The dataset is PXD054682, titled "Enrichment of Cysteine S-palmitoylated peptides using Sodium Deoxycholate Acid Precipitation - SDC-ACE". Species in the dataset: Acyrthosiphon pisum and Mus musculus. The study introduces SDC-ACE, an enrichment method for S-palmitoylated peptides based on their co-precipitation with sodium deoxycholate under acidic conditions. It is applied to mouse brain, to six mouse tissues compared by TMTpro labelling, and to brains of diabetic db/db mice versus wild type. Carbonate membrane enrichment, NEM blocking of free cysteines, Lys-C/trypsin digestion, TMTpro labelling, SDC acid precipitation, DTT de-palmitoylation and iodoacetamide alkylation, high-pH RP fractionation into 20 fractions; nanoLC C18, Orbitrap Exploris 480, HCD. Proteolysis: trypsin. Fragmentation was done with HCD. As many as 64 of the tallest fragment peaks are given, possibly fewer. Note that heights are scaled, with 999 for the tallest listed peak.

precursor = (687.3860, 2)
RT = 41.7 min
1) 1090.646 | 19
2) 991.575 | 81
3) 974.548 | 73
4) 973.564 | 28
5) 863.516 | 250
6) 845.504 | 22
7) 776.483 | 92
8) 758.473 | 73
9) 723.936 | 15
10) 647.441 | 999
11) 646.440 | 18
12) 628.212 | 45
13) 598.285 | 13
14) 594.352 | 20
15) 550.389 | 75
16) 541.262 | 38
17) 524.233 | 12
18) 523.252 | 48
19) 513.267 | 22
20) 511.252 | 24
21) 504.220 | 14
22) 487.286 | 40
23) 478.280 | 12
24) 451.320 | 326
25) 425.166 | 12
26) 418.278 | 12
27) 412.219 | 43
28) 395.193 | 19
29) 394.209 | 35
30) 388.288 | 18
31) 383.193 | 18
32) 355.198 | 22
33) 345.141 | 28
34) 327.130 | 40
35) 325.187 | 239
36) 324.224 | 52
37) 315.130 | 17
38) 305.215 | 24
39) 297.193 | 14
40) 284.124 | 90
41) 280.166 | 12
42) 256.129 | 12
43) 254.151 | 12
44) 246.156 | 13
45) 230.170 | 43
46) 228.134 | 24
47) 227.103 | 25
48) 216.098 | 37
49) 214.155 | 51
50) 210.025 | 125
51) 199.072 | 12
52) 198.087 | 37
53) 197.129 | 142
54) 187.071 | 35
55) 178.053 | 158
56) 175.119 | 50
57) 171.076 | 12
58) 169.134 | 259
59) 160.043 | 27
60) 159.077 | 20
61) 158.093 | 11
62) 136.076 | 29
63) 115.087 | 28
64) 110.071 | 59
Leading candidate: GEPVQSEPVK(tmtpro)
Confidence in the match: 99%
Chemical formula: C54[13C]7H101N13[15N]2O20
Monoisotopic mass: 1372.7523 Da
Mass error: +3.8 ppm
Cleavages seen: 8 of 9
Species: Mus musculus
Order taken from the database: G1-E2
Peaks accounted for:
647.441 y_3
451.320 y_1
169.134 int. PV-CO
863.516 y_5
325.187 int. PVQ
197.129 int. PV
776.483 y_4
284.124 b_3
991.575 y_6
550.389 y_2
758.473 y_4-H2O
974.548 y_6-NH3
412.219 int. PVQS
327.130 int. QSE-H2O
487.286 y_6-H2O^2+
541.262 int. PVQSE
216.098 int. QS
198.087 int. QS-H2O
187.071 b_2
345.141 int. QSE
973.564 y_6-H2O
227.103 int. EP
305.215 whole tag
228.134 int. VQ
511.252 b_5
845.504 y_5-H2O
355.198 a_4
159.077 a_2
594.352 y_8^2+
1090.646 y_7
383.193 b_4
598.285 b_6
256.129 a_3